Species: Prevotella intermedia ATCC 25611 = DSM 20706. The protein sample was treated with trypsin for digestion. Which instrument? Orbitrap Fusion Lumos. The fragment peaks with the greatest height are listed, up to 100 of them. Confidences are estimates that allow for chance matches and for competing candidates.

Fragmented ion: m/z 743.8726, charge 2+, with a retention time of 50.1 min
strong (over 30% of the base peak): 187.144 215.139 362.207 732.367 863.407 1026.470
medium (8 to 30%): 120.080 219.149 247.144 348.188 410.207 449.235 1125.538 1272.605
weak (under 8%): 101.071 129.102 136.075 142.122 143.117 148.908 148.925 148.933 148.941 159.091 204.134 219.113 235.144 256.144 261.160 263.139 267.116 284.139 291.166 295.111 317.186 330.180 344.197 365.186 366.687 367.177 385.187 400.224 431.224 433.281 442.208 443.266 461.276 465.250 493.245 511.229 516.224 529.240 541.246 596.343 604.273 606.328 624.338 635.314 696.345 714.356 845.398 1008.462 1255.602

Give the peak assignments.
immonium F 120.080, y1-H2O 129.102, immonium Y 136.075, immonium W 159.091, a2 187.144, y2 204.134, b2 215.139, internal-FV-CO 219.149, internal-VY-CO 235.144, internal-FV 247.144, internal-PW-CO 256.144, internal-IF 261.160, internal-VY 263.139, internal-YM-CO 267.116, internal-PW 284.139, y3 291.166, internal-YM 295.111, y4-H2O 330.180, b3-H2O 344.197, y4 348.188, b3 362.207, y7++ 366.687, internal-PWT-H2O 367.177, internal-PWT 385.187, internal-FVY 410.207, y5-H2O 431.224, a4 433.281, internal-PWTG 442.208, b4-H2O 443.266, y5 449.235, b4 461.276, internal-MPWT 516.224, internal-PWTGS 529.240, internal-FVYM 541.246, a5 596.343, b5-H2O 606.328, b5 624.338, y6 635.314, y7-H2O 714.356, y7 732.367, y8-H2O 845.398, y8 863.407, y9-H2O 1008.462, y9 1026.470, y10 1125.538, y11 1272.605

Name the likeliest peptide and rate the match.
TIFVYMPWTGSGK
Match confidence: 99%